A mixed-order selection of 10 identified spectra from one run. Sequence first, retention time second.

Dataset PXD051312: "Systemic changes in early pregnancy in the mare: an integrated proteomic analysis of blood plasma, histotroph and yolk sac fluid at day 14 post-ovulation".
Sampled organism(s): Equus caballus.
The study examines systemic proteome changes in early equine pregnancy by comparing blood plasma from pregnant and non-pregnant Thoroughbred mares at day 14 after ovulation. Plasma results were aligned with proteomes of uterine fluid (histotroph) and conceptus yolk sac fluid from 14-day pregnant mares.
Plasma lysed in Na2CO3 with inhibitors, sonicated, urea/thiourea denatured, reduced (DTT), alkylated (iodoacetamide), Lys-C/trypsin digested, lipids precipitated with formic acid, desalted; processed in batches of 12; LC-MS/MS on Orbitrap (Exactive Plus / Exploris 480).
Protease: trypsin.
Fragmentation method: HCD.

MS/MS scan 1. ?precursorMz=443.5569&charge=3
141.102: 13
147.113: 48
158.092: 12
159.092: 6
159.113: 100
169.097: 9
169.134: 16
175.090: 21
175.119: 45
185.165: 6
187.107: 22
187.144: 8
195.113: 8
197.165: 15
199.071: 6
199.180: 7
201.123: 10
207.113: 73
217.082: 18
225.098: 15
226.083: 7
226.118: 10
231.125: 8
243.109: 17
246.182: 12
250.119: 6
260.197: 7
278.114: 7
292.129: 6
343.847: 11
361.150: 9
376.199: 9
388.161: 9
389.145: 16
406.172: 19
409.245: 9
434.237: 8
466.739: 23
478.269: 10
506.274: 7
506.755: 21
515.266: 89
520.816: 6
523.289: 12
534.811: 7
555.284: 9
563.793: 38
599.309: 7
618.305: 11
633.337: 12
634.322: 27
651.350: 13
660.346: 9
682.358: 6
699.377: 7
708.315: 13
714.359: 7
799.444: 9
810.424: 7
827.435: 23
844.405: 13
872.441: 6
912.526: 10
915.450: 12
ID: MAPPASRSPQMR, confident, 99%
Peaks accounted for: y9(2+) 515.266, y1 175.119, y10(2+) 563.793, y8(2+) 466.739, a2 175.090, y9-NH3(2+) 506.755, y7-NH3 844.405, y8-NH3 915.450, y1-NH3 158.092, y9(3+) 343.847, y5 618.305, y10-NH3(2+) 555.284, y10(3+) 376.199, y11(2+) 599.309
Elution time: 31.6 minutes

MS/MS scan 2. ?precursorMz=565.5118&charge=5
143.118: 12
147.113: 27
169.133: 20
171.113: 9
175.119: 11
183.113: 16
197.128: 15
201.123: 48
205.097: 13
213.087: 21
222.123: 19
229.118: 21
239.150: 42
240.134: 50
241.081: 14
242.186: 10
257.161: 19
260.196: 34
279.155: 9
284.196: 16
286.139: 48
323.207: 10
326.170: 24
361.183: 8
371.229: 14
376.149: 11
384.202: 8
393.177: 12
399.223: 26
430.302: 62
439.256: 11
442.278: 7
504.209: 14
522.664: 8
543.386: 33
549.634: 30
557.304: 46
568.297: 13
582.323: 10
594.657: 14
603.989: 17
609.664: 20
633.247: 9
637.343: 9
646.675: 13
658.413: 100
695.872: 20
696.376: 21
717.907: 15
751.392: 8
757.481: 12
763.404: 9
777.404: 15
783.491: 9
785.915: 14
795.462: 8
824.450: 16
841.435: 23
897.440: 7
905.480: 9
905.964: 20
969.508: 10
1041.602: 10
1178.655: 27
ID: KQPVEIEKVVFHPDYQEVDIGLIK, confident, 99%
Peaks accounted for: y6 658.413, y4 430.302, b2-NH3 240.134, internal-DIG 286.139, b2-H2O 239.150, y2 260.196, y5 543.386, b14(3+) 549.634, y1 147.113, internal-DIGL 399.223, internal-PVE 326.170, b2 257.161, b15(3+) 603.989, b7 824.450, internal-IGL 284.196, b12(2+) 717.907, internal-IEK 371.229, internal-PDYQ 504.209, b16(3+) 646.675, internal-PVEIE 568.297, y7 757.481, internal-PDY 376.149, internal-PVEI 439.256, b16(2+) 969.508, b5 582.323, y2-H2O 242.186, internal-PDYQE 633.247, b15(2+) 905.480, internal-VFH 384.202
Elution time: 90.5 minutes

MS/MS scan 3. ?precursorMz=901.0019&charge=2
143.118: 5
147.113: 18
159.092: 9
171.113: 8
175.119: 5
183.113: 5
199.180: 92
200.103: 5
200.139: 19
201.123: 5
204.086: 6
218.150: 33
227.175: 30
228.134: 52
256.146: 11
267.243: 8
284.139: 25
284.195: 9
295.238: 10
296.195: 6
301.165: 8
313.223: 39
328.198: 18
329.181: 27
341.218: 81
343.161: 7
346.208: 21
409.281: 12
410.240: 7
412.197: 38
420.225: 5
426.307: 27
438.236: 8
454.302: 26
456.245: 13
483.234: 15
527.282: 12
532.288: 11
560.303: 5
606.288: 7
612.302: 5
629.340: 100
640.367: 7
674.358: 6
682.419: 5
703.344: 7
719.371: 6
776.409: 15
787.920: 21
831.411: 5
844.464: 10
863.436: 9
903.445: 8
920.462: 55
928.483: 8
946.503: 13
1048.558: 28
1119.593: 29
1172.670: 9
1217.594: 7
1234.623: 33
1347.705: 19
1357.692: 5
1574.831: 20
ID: IIGGLLDAKGSFPWQAK, confident, 99%
Peaks accounted for: y5 629.340, a2 199.180, b4 341.218, y8 920.462, internal-IGG 228.134, a4 313.223, internal-PWQ 412.197, y2 218.150, y11 1234.623, b2 227.175, y10 1119.593, y9 1048.558, y3-NH3 329.181, a5 426.307, b5 454.302, internal-PW 284.139, y15(2+) 787.920, y3 346.208, y15 1574.831, y2-H2O 200.139, y12 1347.705, y1 147.113, y3-H2O 328.198, y6 776.409, internal-PWQA 483.234, internal-PW-CO 256.146, y4 532.288, y16(2+) 844.464, b12 1172.670, y7 863.436, immonium W 159.092, b3 284.195, internal-IG 171.113, y11-NH3 1217.594, y12(2+) 674.358, b7 682.419, y10(2+) 560.303, y2-NH3 201.123, internal-IG-CO 143.118, internal-QA 200.103, internal-KGSF 420.225
Elution time: 93.7 minutes

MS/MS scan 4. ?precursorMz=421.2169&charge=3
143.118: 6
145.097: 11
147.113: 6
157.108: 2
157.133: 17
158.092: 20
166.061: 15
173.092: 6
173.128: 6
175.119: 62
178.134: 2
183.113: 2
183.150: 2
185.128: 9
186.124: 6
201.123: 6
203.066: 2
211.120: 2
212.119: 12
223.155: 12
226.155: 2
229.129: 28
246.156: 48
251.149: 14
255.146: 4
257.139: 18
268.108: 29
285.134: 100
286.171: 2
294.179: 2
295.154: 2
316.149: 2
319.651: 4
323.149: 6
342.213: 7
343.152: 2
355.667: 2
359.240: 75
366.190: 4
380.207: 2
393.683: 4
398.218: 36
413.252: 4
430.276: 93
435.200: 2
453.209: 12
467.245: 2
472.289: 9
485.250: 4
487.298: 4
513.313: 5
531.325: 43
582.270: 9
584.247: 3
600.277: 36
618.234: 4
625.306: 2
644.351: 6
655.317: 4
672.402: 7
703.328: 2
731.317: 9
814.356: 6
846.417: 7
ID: FHISDMTAIAR, confident, 99%
Peaks accounted for: b2 285.134, y4 430.276, y3 359.240, y1 175.119, y2 246.156, y5 531.325, b5 600.277, b3 398.218, y2-NH3 229.129, y1-NH3 158.092, a2 257.139, internal-AI-CO 157.133, internal-HI 251.149, internal-HISD 453.209, internal-HI-CO 223.155, internal-TA-CO 145.097, internal-AI 185.128, b5-H2O 582.270, b6 731.317, y8-H2O 846.417, y3-NH3 342.213, b7-H2O 814.356, internal-IS-CO 173.128, internal-IS 201.123, y6-H2O 644.351, internal-TA 173.092, y5-H2O 513.313, b4 485.250, y4-NH3 413.252, internal-IS-H2O 183.113, b3-H2O 380.207, internal-ISD 316.149, internal-SD 203.066, y1-H2O 157.108
Elution time: 69.4 minutes

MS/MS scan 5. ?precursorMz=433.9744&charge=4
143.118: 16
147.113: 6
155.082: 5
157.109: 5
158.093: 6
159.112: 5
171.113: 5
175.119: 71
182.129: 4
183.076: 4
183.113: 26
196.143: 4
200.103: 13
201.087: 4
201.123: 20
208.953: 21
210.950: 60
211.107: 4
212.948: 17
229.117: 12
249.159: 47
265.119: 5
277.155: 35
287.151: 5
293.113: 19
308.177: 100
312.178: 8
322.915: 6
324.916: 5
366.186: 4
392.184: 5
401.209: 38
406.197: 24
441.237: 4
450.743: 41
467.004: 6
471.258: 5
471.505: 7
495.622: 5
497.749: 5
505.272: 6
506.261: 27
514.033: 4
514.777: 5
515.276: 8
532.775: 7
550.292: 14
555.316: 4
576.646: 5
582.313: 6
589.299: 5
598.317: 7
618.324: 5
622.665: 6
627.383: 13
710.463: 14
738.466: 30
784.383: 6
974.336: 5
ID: LYEVEAQVADFRHR, confident, 99%
Peaks accounted for: y4(2+) 308.177, y1 175.119, a2 249.159, y7(2+) 450.743, y6(2+) 401.209, b2 277.155, y8-NH3(2+) 506.261, b3 406.197, internal-EV-CO 201.123, internal-YE 293.113, internal-VA-CO 143.118, y9(2+) 550.292, internal-AQ 200.103, internal-EV 229.117, y2 312.178, y4-NH3 598.317, y6-NH3 784.383, y1-NH3 158.093, internal-VA 171.113, y1-H2O 157.109, y8(2+) 514.777, internal-YEV 392.184, internal-YE-CO 265.119, internal-FRH 441.237, internal-EA 201.087, internal-EV-H2O 211.107, internal-EA-H2O 183.076
Elution time: 62.1 minutes

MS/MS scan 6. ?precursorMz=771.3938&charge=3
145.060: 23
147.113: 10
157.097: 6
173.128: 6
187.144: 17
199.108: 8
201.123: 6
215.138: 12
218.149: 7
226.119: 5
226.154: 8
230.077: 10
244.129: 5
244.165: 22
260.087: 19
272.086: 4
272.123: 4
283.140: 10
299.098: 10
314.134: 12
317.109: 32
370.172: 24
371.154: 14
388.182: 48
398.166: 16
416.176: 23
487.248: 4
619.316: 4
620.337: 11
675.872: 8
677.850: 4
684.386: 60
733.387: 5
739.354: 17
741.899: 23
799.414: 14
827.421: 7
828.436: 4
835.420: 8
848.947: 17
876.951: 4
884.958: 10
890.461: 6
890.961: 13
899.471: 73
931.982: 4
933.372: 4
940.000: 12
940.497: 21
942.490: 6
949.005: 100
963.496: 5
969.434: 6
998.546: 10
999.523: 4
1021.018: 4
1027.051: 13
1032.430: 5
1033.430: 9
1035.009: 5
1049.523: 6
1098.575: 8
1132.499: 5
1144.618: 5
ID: SGDGVVTVDDLRGVYNGRAHPK, confident, 99%
Peaks accounted for: y17(2+) 949.005, y16(2+) 899.471, y12(2+) 684.386, a5 388.182, b4 317.109, y13(2+) 741.899, b5 416.176, b2 145.060, y2 244.165, y17-NH3(2+) 940.497, b3 260.087, y15(2+) 848.947, b5-H2O 398.166, y14(2+) 799.414, y16-NH3(2+) 890.961, y19(2+) 1027.051, y17-H2O(2+) 940.000, y18(2+) 998.546, b4-H2O 299.098, internal-GDG 230.077, y1 147.113, y10 1098.575, y2-H2O 226.154, y12-NH3(2+) 675.872, y8 942.490, internal-GV 157.097, internal-VT 201.123, y16-H2O(2+) 890.461, internal-VT-CO 173.128, y13-NH3(2+) 733.387, b20(2+) 1035.009, internal-DGV 272.123
Elution time: 59.5 minutes

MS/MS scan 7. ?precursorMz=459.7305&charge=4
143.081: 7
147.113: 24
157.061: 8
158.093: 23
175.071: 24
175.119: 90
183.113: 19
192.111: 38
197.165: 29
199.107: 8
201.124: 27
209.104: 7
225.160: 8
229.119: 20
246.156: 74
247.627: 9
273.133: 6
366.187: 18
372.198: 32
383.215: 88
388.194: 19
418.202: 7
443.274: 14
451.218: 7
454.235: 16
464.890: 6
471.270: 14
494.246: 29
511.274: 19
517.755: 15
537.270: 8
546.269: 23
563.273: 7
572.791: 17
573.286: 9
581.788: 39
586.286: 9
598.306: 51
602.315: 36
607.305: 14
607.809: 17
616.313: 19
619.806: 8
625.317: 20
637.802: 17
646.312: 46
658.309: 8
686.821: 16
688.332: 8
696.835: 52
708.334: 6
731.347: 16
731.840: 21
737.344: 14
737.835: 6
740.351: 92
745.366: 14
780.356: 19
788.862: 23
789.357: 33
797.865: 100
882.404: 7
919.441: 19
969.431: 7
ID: KLDSTESRSSFSQHAR, confident, 99%
Peaks accounted for: y14(2+) 797.865, y13(2+) 740.351, y1 175.119, y3 383.215, y2 246.156, y12(2+) 696.835, y5 598.306, y11(2+) 646.312, y10(2+) 581.788, y3(2+) 192.111, y14-NH3(2+) 789.357, y4-NH3 494.246, internal-LD-CO 201.124, internal-SS 175.071, b10(2+) 546.269, y14-H2O(2+) 788.862, y1-NH3 158.093, y13-NH3(2+) 731.840, internal-LD 229.119, y8 919.441, y4 511.274, y10(3+) 388.194, y3-NH3 366.187, y11-NH3(2+) 637.802, y13-H2O(2+) 731.347, y4-NH3(2+) 247.627, b10-H2O(2+) 537.270, b11(2+) 619.806, internal-SS-H2O 157.061, b2-NH3 225.160, y8-H2O(2+) 451.218, internal-SRSS 418.202, internal-HA 209.104, y12(3+) 464.890
Elution time: 28.1 minutes

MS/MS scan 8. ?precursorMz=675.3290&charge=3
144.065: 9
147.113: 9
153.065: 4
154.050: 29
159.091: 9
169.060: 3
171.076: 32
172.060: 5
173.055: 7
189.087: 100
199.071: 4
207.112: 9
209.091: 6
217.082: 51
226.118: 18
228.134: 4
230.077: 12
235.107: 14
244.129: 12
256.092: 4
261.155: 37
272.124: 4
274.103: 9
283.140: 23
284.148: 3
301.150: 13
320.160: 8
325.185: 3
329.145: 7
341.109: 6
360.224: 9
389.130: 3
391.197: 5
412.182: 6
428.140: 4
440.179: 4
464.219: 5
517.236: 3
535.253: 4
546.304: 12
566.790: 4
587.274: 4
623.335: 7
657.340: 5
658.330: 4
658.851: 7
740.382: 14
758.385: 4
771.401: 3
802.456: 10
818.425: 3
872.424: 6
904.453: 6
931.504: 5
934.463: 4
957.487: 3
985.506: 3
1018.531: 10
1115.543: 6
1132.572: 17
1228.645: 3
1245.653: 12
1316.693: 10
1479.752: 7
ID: SEGDGVYALNSEKQWVNK, confident, 99%
Peaks accounted for: a2 189.087, b2 217.082, y2 261.155, y9 1132.572, internal-YA 235.107, y12(2+) 740.382, y4 546.304, internal-GDG 230.077, y2-NH3 244.129, y10 1245.653, y11 1316.693, y8 1018.531, y6 802.456, y3 360.224, immonium W 159.091, internal-YA-CO 207.112, y1 147.113, b3 274.103, internal-GVY 320.160, y11(2+) 658.851, internal-GD 173.055, internal-GDGV 329.145, y12 1479.752, y10(2+) 623.335, y16(2+) 904.453, y9-NH3 1115.543, y5-NH3 657.340, y7 931.504, internal-GVYA 391.197, b3-H2O 256.092, internal-DGV 272.124, y9(2+) 566.790, b2-H2O 199.071, b5-H2O 428.140, internal-LN 228.134, y14(2+) 818.425, b4 389.130
Elution time: 63.5 minutes

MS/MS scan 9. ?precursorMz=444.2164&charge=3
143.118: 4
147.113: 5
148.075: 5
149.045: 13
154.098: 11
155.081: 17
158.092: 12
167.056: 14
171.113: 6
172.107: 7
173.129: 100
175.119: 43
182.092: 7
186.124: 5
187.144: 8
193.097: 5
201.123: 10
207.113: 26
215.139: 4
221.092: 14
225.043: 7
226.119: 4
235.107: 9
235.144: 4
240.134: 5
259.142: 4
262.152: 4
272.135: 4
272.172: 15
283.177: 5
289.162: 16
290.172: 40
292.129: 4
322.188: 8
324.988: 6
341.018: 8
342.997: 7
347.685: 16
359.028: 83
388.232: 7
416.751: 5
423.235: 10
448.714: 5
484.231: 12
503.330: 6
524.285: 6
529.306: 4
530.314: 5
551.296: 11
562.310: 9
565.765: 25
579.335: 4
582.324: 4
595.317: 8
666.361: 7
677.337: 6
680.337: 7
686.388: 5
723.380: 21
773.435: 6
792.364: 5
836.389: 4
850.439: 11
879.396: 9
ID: TVYASDDTRFR, confident, 99%
Peaks accounted for: a2 173.129, y1 175.119, y4(2+) 290.172, y9(2+) 565.765, y5(2+) 347.685, y8(2+) 484.231, y1-NH3 158.092, b2 201.123, y4-NH3 562.310, y7-NH3 879.396, y2 322.188, y5-NH3 677.337, y7(2+) 448.714, y6-NH3 792.364, y4 579.335
Probable co-eluting peptide: YGAATFTR [z=2] - b2 221.092, b3 292.129, y3 423.235, y4 524.285, y5 595.317, y6 666.361, y7 723.380
Elution time: 38.3 minutes

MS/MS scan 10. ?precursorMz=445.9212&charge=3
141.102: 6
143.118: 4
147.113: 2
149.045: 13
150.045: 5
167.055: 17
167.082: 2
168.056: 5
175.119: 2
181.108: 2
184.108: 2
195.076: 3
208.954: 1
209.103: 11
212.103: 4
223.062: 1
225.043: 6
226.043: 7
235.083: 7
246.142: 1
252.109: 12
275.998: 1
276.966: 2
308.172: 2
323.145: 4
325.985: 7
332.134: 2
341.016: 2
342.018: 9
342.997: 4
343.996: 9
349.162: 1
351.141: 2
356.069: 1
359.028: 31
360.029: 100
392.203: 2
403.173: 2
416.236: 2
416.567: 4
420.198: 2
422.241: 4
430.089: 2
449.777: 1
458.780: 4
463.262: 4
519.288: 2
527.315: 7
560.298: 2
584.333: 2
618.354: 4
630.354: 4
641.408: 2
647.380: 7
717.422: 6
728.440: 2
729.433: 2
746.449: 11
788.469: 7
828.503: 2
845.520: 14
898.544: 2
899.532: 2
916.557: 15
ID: APNHAVVSRKEK, confident, 99%
Peaks accounted for: y8 916.557, y7 845.520, y6 746.449, y9(2+) 527.315, y5 647.380, a2 141.102, internal-NHA 323.145, y8(2+) 458.780, y11(3+) 422.241, y5-NH3 630.354, b4-NH3 403.173, a4 392.203, y1 147.113, y6-H2O 728.440, internal-HAV 308.172, y10(2+) 584.333, b4 420.198, y8-H2O 898.544, y8-NH3 899.532, internal-PNH 349.162, y8-H2O(2+) 449.777
Elution time: 20.6 minutes